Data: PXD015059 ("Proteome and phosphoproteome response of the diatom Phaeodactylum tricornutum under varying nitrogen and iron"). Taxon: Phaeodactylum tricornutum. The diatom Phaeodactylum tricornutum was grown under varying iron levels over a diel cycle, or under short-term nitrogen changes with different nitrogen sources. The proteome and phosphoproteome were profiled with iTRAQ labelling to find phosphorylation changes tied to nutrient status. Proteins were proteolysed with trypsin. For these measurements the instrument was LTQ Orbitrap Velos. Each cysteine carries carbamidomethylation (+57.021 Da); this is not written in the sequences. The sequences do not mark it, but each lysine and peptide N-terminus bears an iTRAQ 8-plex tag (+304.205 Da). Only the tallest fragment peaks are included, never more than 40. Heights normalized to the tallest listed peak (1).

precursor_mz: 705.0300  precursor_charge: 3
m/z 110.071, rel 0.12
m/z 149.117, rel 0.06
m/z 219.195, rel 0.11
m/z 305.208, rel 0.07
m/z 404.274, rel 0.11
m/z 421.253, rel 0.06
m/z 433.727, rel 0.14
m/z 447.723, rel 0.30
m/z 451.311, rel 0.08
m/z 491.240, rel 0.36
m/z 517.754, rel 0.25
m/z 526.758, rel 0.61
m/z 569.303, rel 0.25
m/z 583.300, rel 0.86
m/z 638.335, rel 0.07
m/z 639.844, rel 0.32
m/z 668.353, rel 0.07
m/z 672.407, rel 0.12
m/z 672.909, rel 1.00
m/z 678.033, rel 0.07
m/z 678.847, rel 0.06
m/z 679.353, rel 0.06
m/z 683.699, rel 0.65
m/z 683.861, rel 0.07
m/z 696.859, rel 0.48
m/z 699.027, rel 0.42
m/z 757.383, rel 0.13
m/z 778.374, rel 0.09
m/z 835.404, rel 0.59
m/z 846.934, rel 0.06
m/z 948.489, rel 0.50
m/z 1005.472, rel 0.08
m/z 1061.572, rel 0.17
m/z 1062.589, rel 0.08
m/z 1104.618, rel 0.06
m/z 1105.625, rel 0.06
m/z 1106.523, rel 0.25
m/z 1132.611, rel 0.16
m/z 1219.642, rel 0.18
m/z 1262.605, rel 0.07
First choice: M[+15.9949]AAYHSAILGNQDVFR
Posterior probability: 99%
Modified residues: oxidation on M1; Molecular formula: C86[13C]7H145N26[15N]O27S; Monoisotopic mass: 2112.0729 Da; Precursor error: -2.2 ppm; Intensity explained: 64%; Cleavages seen: 8 of 15; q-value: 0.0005; From protein: Protein arginine N-methyltransferase domain-containing protein (PHATRDRAFT_54710, B7G3R9); Protein positions: 57-72; Organism: Phaeodactylum tricornutum; Residues the ladder does not order: M1-Y4, N11-D13, V14-R16
Marked peaks: H immonium = 110.071 | y3 = 421.253 | b5^2+ = 447.723 | b6^2+ = 491.240 | b7-H2O^2+ = 517.754 | b7^2+ = 526.758 | b8^2+ = 583.300 | b9^2+ = 639.844 | b10^2+ = 668.353 | y12^2+ = 678.847 | y12^2+ M+1 = 679.353 | prec-CH4SO^3+ = 683.699 | prec-H2O^3+ = 699.027 | b4 = 757.383 | y6 = 778.374 | y7 = 835.404 | y8 = 948.489 | y9 = 1061.572 | y10 = 1132.611 | y11 = 1219.642